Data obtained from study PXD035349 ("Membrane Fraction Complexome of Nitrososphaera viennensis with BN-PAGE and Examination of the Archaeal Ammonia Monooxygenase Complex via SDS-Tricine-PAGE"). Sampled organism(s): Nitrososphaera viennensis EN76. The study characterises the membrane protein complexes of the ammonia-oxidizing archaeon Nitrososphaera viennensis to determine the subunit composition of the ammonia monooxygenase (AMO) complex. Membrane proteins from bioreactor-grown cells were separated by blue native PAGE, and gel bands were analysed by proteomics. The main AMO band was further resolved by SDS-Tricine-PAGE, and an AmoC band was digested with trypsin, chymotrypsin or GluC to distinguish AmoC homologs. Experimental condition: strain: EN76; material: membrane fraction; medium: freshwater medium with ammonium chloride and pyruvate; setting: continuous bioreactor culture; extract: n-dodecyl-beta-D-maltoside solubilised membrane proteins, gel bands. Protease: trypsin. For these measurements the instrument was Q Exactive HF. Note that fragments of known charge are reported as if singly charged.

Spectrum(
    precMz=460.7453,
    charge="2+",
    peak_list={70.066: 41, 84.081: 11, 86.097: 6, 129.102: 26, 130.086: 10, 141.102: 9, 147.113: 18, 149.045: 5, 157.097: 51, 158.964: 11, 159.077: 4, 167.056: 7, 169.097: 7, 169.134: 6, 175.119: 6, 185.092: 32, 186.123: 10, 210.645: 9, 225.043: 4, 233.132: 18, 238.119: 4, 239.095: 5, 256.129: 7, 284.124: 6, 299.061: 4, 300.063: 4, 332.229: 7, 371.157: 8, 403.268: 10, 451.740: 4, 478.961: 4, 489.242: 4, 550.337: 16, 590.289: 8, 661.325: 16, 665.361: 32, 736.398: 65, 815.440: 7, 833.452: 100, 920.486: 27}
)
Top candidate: SPADFAGKK (very high)
Precursor error: -0.3 ppm | Intensity explained: 81% | Bond coverage: 7 of 8 | Measured neutral mass: 919.476 Da | Order taken from the database: G7-K8
Fragment matches: 70.07: imm(P) | 84.08: imm(K-NH3) | 129.10: y(1)-H2O | 130.09: y(1)-NH3 | 141.10: internal PA-CO | 147.11: y(1) | 157.10: a(2) | 169.10: internal PA | 185.09: b(2) | 186.12: internal GK | 238.12: b(3)-H2O | 256.13: b(3) | 284.12: internal PAD | 332.23: y(3) | 371.16: b(4) | 403.27: y(4) | 451.74: parent-H2O(2+) | 550.34: y(5) | 665.36: y(6) | 736.40: y(7) | 815.44: y(8)-H2O | 833.45: y(8) | 920.49: parent